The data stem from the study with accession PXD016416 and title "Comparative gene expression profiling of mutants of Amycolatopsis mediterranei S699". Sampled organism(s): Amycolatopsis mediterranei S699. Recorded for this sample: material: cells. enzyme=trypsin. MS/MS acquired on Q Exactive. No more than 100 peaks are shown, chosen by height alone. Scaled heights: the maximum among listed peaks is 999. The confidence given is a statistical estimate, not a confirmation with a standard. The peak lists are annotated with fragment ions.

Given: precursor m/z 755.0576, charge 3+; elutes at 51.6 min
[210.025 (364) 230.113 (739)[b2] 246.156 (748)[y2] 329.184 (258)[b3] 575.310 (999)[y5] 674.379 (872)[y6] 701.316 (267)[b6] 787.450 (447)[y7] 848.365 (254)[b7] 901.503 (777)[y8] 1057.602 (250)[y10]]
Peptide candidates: {"TQVEQDFVSATGVNLVTIDAR": "probable"}
PTMs: none; Chemical formula: C97H159N27O35; Cleavages seen: 10 of 20; Protein match: GMP synthase [glutamine-hydrolyzing] (guaA, A0A9R0NRH7); Precursor neutral mass: 2262.151 Da; Order not shown by the fragments: T1-Q2, E4-D6, V8-T11, G12-V13, T17-D19, A20-R21